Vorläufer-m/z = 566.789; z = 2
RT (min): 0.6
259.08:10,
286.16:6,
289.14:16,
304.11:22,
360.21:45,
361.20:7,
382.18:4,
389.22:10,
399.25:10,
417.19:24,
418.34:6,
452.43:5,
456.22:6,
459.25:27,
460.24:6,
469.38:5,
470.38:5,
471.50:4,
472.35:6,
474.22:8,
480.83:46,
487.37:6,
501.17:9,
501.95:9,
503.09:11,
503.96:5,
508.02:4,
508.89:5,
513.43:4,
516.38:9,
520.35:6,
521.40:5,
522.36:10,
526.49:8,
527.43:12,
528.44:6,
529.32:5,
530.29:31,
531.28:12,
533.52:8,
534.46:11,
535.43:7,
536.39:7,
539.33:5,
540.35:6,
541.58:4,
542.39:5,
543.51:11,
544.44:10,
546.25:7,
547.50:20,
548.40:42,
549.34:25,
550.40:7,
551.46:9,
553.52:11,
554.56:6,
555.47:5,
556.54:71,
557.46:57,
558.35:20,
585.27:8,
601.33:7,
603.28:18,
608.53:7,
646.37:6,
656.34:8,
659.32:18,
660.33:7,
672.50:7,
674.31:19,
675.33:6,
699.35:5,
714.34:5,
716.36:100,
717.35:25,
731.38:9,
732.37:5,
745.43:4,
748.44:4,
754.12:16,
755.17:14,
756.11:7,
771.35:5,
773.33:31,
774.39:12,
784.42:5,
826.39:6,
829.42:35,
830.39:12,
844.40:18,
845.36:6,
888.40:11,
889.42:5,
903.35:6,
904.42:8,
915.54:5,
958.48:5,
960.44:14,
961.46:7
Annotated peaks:
* 289.14 = y2 +NR
* 360.21 = y3 +A
* 459.25 = y4 +V
* 530.29 = y5 +A
* 659.32 = y6 +E
* 716.36 = y7 +G
* 829.42 = y8 +L
* 960.44 = y9 +M
* 480.83 = y9++
* 516.38 = y10++ +A
* 304.11 = b3 +TAM
* 417.19 = b4 +L
* 474.22 = b5 +G
* 603.28 = b6 +E
* 674.31 = b7 +A
* 773.33 = b8 +V
* 844.40 = b9 +A
* 958.48 = b10 +N
* 699.35 = y7-NH3
* 286.16 = b3-H2O
* 399.25 = b4-H2O
* 456.22 = b5-H2O
* 585.27 = b6-H2O
* 656.34 = b7-H2O
* 826.39 = b9-H2O
* 389.22 = a4
* 361.20 = y3 isotope
* 418.34 = b4 isotope
* 460.24 = y4 isotope
* 531.28 = y5 isotope
* 660.33 = y6 isotope
* 675.33 = b7 isotope
* 717.35 = y7 isotope
* 774.39 = b8 isotope
* 830.39 = y8 isotope
* 845.36 = b9 isotope
* 961.46 = y9 isotope
Candidate peptides:
* TAMLGEAVANR 0.99
Mods: none
Chemical formula: C46H81N15O16S
Calculated mass: 1131.5706 Da
Cleavages seen: 10 of 10
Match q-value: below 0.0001
Order not shown by the fragments: none

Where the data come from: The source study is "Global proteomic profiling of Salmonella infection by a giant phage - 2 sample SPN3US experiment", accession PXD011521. Peptides were generated by digestion with trypsin. Measurements were performed with LTQ Orbitrap Velos as the instrument. Fragment tolerance: 0.5 m/z.